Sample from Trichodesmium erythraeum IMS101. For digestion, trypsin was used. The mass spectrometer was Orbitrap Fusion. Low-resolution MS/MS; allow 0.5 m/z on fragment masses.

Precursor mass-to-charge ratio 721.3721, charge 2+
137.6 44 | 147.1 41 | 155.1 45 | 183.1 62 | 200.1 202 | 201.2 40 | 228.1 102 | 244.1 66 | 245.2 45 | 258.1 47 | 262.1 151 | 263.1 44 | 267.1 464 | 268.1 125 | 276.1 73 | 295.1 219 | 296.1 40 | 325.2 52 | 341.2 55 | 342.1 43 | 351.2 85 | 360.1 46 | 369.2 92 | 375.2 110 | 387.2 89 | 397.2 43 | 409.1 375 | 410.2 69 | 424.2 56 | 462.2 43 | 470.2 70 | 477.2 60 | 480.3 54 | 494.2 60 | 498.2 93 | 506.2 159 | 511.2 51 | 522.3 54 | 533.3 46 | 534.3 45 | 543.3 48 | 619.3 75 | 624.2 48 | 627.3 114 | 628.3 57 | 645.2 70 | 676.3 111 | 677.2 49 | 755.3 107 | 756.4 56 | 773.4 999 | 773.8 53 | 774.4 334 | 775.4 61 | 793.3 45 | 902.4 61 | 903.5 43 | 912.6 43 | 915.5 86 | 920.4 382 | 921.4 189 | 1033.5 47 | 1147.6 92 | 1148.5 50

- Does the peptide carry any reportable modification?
  No modifications to list.

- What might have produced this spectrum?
  1) FFNIFPGLTEEK - confident

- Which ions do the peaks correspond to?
  147.1 (y1) | 258.1 (y2-18) | 267.1 (a2) | 276.1 (y2) | 295.1 (b2) | 387.2 (y3-18 or y7(2+)) | 409.1 (b3) | 410.2 (b3 M+1) | 494.2 (a4) | 506.2 (y4) | 522.3 (b4) | 619.3 (y5) | 676.3 (y6) | 677.2 (y6 M+1) | 755.3 (y7-18) | 773.4 (y7) | 902.4 (y8-18) | 920.4 (y8) | 921.4 (y8 M+1) | 1033.5 (y9) | 1147.6 (y10)